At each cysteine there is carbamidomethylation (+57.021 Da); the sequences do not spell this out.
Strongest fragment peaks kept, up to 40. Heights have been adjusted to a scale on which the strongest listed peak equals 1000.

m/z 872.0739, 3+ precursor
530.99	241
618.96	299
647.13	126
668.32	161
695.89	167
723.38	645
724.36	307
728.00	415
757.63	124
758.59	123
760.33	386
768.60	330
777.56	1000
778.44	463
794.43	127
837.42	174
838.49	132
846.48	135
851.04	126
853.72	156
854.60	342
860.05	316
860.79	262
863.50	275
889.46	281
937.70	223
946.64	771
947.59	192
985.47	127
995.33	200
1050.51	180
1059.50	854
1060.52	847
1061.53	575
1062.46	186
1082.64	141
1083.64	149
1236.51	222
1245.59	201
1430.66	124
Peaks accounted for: {"618.96": "y12++", "647.13": "y13++", "723.38": "y6", "724.36": "y6 isotope", "794.43": "y7", "846.48": "b8", "853.72": "b18++", "946.64": "b20++", "995.33": "y9", "1082.64": "y10", "1236.51": "y12"}
Likeliest peptide: GRGEVSFIEASTSGPGSSNAPSFNMK - 90%
PTMs: none | Monoisotopic mass: 2613.2129 Da | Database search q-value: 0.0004 | Neutral mass: 2613.200 Da | Residues whose order the peaks leave open: G1-I8, E9-S13, P15-G16, P21-K26

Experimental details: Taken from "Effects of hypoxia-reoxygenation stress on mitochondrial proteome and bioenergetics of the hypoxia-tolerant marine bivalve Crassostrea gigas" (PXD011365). The sample material stems from Magallana gigas. Sample conditions: material: gill mitochondria; extract: phosphoprotein-enriched mitochondrial proteins. The proteins underwent trypsin digestion. Fragments were measured at unit resolution, so match them within 0.5 m/z.